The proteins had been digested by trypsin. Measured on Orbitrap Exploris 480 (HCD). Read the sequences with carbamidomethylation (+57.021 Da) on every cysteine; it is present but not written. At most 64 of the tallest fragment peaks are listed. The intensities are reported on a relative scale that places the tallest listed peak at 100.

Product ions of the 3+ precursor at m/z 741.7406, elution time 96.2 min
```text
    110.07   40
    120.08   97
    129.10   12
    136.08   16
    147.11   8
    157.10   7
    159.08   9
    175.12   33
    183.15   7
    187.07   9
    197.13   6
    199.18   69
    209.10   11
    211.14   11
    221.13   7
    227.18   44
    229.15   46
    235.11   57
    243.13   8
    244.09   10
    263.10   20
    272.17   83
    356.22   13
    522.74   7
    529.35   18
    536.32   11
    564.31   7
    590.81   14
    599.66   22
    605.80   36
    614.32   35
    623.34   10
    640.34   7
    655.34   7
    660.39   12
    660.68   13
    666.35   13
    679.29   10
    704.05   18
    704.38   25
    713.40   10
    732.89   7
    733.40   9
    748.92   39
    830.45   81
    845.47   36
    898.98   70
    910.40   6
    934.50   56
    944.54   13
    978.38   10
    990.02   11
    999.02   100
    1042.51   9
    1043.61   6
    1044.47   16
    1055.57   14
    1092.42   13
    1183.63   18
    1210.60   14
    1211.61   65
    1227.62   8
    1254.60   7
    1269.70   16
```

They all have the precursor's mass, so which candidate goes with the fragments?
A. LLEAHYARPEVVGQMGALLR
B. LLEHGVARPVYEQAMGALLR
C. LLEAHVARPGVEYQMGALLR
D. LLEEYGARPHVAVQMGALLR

A, LLEAHYARPEVVGQMGALLR.

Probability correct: 99%
Ions assigned: y(18)++ at 999.02, y(15)++ at 830.45, y(16)++ at 898.98, a(2)+ at 199.18, int(YA) at 235.11, y(17)++ at 934.50, b(2)+ at 227.18, imm. H at 110.07, y(14)++ at 748.92, y(8)+ at 845.47, y(1)+ at 175.12, y(19)+++ iso1 at 704.38, y(19)+++ at 704.05, y(5)+ at 529.35, y(12)+ at 1269.70, imm. Y at 136.08, y(19)++ at 1055.57, b(10)++ at 590.81, y(9)+ at 944.54, b(3)+ at 356.22, y(18)+++ at 666.35, y(6)+ at 660.39, int(VG-CO) at 129.10, y(18)-H2O++ at 990.02, int(AH) at 209.10, a(5)+ at 536.32, y(13)++ at 713.40, y(17)+++ at 623.34, int(LE) at 243.13, int(VG) at 157.10, b(5)+ at 564.31, b(11)++ at 640.34, y(10)+ at 1043.61